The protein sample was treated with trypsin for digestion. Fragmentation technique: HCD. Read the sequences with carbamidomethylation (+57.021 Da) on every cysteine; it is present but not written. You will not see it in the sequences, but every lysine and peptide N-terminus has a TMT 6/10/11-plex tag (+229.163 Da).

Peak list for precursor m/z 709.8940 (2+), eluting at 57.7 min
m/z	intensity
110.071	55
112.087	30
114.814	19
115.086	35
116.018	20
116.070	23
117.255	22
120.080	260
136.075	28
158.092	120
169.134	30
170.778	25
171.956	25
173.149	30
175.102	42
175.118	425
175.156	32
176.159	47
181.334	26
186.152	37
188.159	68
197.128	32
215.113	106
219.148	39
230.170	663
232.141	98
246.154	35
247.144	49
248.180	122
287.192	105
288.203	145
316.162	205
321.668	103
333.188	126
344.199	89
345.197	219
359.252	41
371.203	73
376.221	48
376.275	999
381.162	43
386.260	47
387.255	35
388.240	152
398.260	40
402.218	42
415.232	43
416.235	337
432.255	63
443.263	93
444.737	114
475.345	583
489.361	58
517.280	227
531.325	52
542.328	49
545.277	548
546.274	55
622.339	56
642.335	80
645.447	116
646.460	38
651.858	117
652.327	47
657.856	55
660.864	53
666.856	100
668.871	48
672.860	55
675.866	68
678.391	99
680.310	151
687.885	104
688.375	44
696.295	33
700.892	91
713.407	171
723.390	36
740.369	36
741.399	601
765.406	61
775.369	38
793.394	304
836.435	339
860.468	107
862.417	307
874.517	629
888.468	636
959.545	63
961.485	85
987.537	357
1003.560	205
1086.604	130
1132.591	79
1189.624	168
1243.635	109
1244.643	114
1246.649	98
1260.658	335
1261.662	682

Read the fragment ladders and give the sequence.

The precursor ion (m/z 709.8940, charge 2+) has a neutral mass of 1417.773 Da.

We read the y series from the C-terminus, starting from water plus a proton (19.018):
y1 175.118: +156.100 = R
y2 232.141: +57.023 = G
y3 333.188: +101.047 = T
y4 432.255: +99.067 = V
y5 531.325: +99.070 = V
y6 678.391: +147.066 = F
y8 874.517: +196.126 = possibly P + V
y9 1003.560: +129.043 = E
y10 1132.591: +129.031 = E
Gap from the last y ion to MH+: 286.19 = G with the terminal +229.16

The b ions, taken from the N-terminus, build up from a proton (1.007):
b1 287.192: +286.185 = G with the terminal +229.16
b2 416.235: +129.043 = E
b3 545.277: +129.042 = E
b4 642.335: +97.058 = P
b5 741.399: +99.064 = V
b6 888.468: +147.069 = F
b7 987.537: +99.069 = V
b8 1086.604: +99.067 = V
Last b -> MH+ - H2O (whole peptide): 314.17 = an unread stretch

This spectrum was matched to GEEPVFVVTGR, which has a computed mass of 1417.777 Da.

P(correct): 99%
What each peak is: {"y1 +R": 175.118, "y2 +G": 232.141, "y3 +T": 333.188, "y4 +V": 432.255, "y5 +V": 531.325, "y6 +F": 678.391, "y8 +PV": 874.517, "y9 +E": 1003.560, "y10 +E": 1132.591, "b1 +G": 287.192, "b2 +E": 416.235, "b3 +E": 545.277, "b4 +P": 642.335, "b5 +V": 741.399, "b6 +F": 888.468, "b7 +V": 987.537, "b8 +V": 1086.604, "y1-NH3": 158.092, "y2-NH3": 215.113, "y3-NH3": 316.162, "y4-NH3": 415.232, "b5-H2O": 723.390, "a2": 388.240, "a3": 517.280, "a5": 713.407, "a6": 860.468, "a7": 959.545, "parent-H2O++": 700.892, "internal PV-CO": 169.134, "internal PV": 197.128, "internal VF-CO": 219.148, "internal VF": 247.144, "internal PVF": 344.199, "internal PVFV": 443.263, "imm R-NH3": 112.087, "imm F": 120.080, "tag ion": 230.170}